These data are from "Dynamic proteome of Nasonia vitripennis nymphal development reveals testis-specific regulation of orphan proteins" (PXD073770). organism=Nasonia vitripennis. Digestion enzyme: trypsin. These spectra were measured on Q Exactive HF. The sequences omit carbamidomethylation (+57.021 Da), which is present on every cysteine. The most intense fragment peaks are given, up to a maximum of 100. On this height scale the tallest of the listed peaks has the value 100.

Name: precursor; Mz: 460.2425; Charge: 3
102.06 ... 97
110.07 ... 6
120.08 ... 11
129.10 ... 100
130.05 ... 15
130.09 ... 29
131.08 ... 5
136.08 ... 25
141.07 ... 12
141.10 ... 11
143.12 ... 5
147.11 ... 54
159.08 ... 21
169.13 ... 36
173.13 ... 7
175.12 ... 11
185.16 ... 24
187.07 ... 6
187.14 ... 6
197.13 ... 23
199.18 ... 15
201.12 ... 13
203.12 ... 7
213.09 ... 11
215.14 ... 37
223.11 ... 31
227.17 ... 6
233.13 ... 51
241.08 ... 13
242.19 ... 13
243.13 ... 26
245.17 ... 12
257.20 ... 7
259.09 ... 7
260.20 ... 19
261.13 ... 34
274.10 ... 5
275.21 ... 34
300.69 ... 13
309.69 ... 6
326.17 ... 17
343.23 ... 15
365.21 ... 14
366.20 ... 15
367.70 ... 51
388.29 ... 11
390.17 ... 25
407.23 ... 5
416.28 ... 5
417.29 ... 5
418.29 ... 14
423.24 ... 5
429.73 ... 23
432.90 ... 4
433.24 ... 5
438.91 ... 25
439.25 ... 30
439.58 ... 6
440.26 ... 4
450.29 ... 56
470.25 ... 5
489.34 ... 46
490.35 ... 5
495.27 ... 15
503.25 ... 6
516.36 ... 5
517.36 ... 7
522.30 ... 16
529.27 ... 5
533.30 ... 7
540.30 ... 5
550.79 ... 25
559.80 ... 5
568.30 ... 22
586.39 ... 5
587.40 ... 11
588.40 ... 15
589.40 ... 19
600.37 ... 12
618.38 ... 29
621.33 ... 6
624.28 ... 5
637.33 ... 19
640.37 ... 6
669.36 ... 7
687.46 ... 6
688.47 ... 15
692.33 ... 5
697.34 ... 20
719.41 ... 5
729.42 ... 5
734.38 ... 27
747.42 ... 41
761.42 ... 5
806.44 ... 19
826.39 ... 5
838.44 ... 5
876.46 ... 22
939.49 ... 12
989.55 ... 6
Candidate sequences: {"M(+15.99)LELEEETIKK": 0.99}
Modifications: oxidation on M1; Chemical formula: C59H103N13O22S; Precursor mass error: -0.3 ppm; Cleavages seen: 9 of 10; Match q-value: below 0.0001; Organism: Nasonia vitripennis
Peak identities: 147.11 y1, 275.21 y2, 388.29 y3, 489.34 y4, 245.17 y4^2, 618.38 y5, 309.69 y5^2, 747.42 y6, 876.46 y7, 989.55 y8, 495.27 y8^2, 559.80 y9^2, 261.13 b2, 390.17 b3, 503.25 b4, 129.10 y1-18, 130.09 y1-17, 257.20 y2-18, 600.37 y5-18, 300.69 y5-18^2, 729.42 y6-18, 365.21 y6-18^2, 429.73 y7-18^2, 550.79 y9-18^2, 197.13 b2-64, 326.17 b3-64, 568.30 b5-64, 697.34 b6-64, 826.39 b7-64, 233.13 a2, 438.91 p-64^3, 343.23 internal TIK, 102.06 imm. E, 439.25 p-64^3+i